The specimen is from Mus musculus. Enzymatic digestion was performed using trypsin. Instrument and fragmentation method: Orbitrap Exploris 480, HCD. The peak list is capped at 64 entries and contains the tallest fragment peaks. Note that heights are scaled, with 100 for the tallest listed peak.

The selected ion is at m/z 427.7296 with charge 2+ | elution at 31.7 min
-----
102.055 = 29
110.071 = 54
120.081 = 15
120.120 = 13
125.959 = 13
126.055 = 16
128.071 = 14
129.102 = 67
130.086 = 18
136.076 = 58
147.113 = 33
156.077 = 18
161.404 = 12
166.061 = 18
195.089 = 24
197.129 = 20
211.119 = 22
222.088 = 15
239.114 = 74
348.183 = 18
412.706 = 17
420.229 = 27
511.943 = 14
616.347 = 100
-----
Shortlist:
#1 THPVSWK	leaning, 75%
Matched peaks:
- imm(H), 110.07
- y1-18, 129.10
- y1-17, 130.09
- y1, 147.11
- PV internal, 197.13
- a2, 211.12
- b2, 239.11
- y3, 420.23
- y5, 616.35